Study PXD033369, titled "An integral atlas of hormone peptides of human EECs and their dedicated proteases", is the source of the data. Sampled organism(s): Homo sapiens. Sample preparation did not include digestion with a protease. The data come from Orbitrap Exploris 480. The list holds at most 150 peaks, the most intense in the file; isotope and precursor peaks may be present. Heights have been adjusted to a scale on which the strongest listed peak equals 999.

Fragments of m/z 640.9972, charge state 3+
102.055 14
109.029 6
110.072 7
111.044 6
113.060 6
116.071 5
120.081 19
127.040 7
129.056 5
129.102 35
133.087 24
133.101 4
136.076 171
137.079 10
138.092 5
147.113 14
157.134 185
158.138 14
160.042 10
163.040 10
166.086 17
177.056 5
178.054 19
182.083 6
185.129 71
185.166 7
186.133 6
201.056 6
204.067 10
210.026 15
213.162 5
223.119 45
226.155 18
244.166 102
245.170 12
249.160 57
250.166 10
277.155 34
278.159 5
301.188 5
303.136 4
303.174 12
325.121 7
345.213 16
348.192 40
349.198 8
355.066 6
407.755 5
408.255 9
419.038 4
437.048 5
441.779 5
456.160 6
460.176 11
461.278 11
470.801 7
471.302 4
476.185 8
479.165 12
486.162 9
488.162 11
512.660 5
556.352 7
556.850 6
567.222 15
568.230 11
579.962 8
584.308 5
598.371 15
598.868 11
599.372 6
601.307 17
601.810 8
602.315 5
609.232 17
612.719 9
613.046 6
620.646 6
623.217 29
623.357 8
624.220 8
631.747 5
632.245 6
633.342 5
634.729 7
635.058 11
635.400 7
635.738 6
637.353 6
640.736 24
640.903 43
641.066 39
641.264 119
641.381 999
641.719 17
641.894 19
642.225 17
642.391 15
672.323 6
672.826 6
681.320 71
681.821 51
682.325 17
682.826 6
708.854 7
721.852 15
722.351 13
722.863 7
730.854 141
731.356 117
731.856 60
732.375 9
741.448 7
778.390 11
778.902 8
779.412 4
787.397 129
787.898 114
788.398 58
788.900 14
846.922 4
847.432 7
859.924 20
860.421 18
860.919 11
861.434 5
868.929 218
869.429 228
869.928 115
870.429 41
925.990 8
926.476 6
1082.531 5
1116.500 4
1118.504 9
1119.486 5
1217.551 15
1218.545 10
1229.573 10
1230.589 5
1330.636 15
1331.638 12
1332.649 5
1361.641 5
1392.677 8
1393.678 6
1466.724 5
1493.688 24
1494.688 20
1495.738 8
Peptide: ALYLVC[+57.0215]GERGFFYTPK 99%
Modified residues: carbamidomethylation on C6
Formula: C91H133N21O23S
Error: +4.9 ppm
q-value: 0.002
Observed mass: 1919.970 Da
Residues the ladder does not order: A1-L2, G7-Y13
Assignments:
102.055,imm(E)
120.081,imm(F)
129.102,y1-H2O
136.076,imm(Y)
137.079,imm(Y) isotope
147.113,y1
157.134,a2
158.138,a2 isotope
185.129,b2
185.166,internal-LV-CO
186.133,b2 isotope
213.162,internal-LV
226.155,y2-H2O
244.166,y2
245.170,y2 isotope
249.160,internal-LY-CO
250.166,internal-LY-CO isotope
277.155,internal-LY
278.159,internal-LY isotope
345.213,y3
348.192,b3
349.198,b3 isotope
461.278,b4
601.307,y10++
601.810,y10++ isotope
602.315,y10++ 2nd isotope
681.320,y11++
681.821,y11++ isotope
682.325,y11++ 2nd isotope
682.826,y11++ 3rd isotope
721.852,y12-H2O++
722.351,y12-H2O++ isotope
730.854,y12++
731.356,y12++ isotope
731.856,y12++ 2nd isotope
778.390,y13-H2O++
787.397,y13++
787.898,y13++ isotope
788.398,y13++ 2nd isotope
788.900,y13++ 3rd isotope
859.924,y14-H2O++
860.421,y14-H2O++ isotope
860.919,y14-H2O++ 2nd isotope
868.929,y14++
869.429,y14++ isotope
869.928,y14++ 2nd isotope
870.429,y14++ 3rd isotope
1361.641,y11